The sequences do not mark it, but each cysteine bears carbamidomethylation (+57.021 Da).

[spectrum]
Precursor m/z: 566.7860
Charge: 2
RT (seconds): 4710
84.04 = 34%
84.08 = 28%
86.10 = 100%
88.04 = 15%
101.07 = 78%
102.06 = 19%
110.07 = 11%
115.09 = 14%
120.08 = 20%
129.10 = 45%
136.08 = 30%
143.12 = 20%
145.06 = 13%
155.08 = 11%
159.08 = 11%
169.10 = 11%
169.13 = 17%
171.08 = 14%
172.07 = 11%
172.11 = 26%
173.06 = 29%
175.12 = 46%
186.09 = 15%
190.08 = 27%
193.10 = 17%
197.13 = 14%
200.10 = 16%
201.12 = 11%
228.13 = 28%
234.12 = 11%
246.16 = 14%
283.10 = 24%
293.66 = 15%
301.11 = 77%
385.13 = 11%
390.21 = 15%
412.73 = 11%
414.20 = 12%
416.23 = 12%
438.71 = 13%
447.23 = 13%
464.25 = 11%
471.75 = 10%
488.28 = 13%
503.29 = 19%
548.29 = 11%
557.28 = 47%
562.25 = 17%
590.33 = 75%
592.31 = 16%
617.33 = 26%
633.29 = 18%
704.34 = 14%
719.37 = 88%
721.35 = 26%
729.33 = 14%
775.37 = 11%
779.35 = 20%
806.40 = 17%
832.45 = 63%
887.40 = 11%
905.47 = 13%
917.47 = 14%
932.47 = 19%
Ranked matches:
1) DGQLESLNTR - very high, 99%
Formula: C45H77N15O19
Calculated mass: 1131.5520 Da
Mass error: +4.8 ppm
Matched intensity: 46%
Bond coverage: 6 of 9
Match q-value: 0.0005
Measured neutral mass: 1131.557 Da
Peaks accounted for:
* 84.04 = imm(E-H2O)
* 86.10 = imm(L/I)
* 88.04 = a1
* 101.07 = imm(Q)
* 102.06 = imm(E)
* 145.06 = a2
* 173.06 = b2
* 175.12 = y1
* 283.10 = b3-H2O
* 301.11 = b3
* 414.20 = b4
* 471.75 = y8-H2O++
* 503.29 = y4
* 590.33 = y5
* 719.37 = y6
* 832.45 = y7

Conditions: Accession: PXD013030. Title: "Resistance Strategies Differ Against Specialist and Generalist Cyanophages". Experimental condition: organism: Synechococcus; treatment: uninfected. Digested with trypsin. Instrument = Q Exactive; fragmentation = HCD.